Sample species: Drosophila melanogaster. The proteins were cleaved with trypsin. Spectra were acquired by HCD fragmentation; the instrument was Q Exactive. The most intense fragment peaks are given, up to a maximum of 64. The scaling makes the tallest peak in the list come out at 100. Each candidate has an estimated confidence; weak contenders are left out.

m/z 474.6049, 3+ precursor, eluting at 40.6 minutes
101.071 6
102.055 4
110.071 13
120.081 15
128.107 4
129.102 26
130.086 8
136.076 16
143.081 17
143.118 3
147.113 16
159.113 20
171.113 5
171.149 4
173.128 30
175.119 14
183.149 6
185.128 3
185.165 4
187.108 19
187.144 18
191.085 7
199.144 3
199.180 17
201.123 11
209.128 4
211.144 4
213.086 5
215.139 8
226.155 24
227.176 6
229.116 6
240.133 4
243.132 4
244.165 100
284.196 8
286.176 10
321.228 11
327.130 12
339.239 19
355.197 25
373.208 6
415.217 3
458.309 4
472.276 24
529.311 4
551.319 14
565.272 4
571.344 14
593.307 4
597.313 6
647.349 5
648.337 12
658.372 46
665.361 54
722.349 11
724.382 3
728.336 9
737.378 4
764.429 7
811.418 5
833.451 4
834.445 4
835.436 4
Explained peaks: y_1 +K 147.113 | y_2 +P 244.165 | y_3 +E 373.208 | y_3 2+ 187.108 | y_4 +V 472.276 | y_5 +V 571.344 | y_5 2+ 286.176 | y_6 +S 658.372 | y_12 2+ 647.349 | b_2 +KP 226.155 | b_3 +L 339.239 | b_5 +PD 551.319 | b_6 +N 665.361 | b_7 +V 764.429 | y_1-H2O 129.102 | y_1-NH3 130.086 | y_3-H2O 355.197 | b_2-NH3 209.128 | b_3-H2O 321.228 | b_6-NH3 648.337 | b_8-H2O 833.451 | int(VV-CO) 171.149 | int(PL-CO) 183.149 | int(VV) 199.144 | int(VE-CO) 201.123 | int(PL) 211.144 | int(PD) 213.086 | int(VE) 229.116 | int(PDN) 327.130 | int(SVVE) 415.217 | imm(E) 102.055
Proposed sequence: KPLPDNVSVVEPK (near certain, 99%)
Chemical formula: C64H108N16O20 | Calculated mass: 1420.7926 Da | Precursor mass error: +0.2 ppm | Bonds covered: 11 of 12 | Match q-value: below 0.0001 | Stretches of unproven order: P4-D5